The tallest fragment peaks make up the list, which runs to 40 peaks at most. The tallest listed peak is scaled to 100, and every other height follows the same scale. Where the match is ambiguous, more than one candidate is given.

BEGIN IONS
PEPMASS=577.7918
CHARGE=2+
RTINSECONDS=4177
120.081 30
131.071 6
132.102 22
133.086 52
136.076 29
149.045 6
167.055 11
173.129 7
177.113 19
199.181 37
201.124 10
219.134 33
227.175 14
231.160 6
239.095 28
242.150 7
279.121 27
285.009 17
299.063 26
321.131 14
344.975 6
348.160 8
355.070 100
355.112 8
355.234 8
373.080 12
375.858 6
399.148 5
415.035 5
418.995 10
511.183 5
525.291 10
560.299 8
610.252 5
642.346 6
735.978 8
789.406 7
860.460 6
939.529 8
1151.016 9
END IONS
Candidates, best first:
  LLQATDFM[Oxidation]SL | 0.99
Modified residues: oxidation on M8
Mass error: +0.1 ppm
Bonds covered: 6 of 9
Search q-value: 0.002
Neutral mass: 1153.569 Da
Peak annotations: 120.081 immonium F; 132.102 y1; 199.181 a2; 201.124 y2-H2O; 219.134 y2; 227.175 b2; 348.160 y3-H2O; 355.234 b3; 511.183 TDFM[Oxidation] internal; 610.252 y5-H2O; 642.346 b6; 789.406 b7

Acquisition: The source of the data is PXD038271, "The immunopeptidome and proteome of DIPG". This sample is of Homo sapiens origin. Immunopeptidomics of patient-derived diffuse intrinsic pontine glioma (DIPG) cell lines to find HLA class I-presented peptide targets for immunotherapy. Four HLA-A*02:01-positive cell lines were lysed and HLA complexes captured sequentially, first with the anti-HLA-A2 antibody BB7.2, then with the pan class I antibody W6/32, giving one run per antibody per line. Cell pellets lysed in IGEPAL buffer; serial immunoaffinity capture (BB7.2 then W6/32); acid elution, 5 kDa filter, C18 desalting, iRT spike; nanoLC-MS/MS on Q Exactive Plus, DDA, HCD. The sample: strain: SU-DIPG27; material: cultured cells; health: diffuse intrinsic pontine glioma; medium: tumor stem medium; extract: HLA-A2 peptide pull-down (BB7.2); method: Q Exactive Plus, nanoLC-MS/MS DDA. Was there a digestion step? No, the peptides were measured without protease treatment. Fragmentation was done with HCD.